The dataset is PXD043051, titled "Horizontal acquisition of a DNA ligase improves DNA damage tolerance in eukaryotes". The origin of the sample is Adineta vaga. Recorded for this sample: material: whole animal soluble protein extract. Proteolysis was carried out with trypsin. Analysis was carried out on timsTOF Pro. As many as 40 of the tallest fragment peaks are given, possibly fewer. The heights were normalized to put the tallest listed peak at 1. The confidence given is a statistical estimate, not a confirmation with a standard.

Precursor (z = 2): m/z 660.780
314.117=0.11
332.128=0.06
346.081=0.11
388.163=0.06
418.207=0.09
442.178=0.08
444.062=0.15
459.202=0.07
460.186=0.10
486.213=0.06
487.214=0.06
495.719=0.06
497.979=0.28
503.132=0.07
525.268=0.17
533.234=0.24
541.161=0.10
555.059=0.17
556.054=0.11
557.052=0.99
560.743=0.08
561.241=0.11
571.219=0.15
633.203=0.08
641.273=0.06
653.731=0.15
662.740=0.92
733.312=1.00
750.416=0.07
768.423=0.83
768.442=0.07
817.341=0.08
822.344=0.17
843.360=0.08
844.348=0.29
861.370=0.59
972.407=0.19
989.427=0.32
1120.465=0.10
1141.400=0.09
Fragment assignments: 314.117 -> b3-H2O, 332.128 -> b3, 388.163 -> int. MQQ, 418.207 -> y3, 442.178 -> b4-H2O, 459.202 -> int. AMQQ, 460.186 -> b4, 486.213 -> y8-H2O^2, 533.234 -> y4, 560.743 -> y9^2, 571.219 -> b5-NH3, 641.273 -> b6-H2O, 733.312 -> y6, 843.360 -> y7-H2O, 844.348 -> y7-NH3, 861.370 -> y7, 972.407 -> y8-NH3, 989.427 -> y8, 1120.465 -> y9
Peptide call: EAMQQAEDENR
Conf.: secure, 99%
Lower-ranked matches: none in contention
Modifications: none
Formula: C50H81N17O23S
Share of listed intensity explained: 44%
Cleavages seen: 6 of 10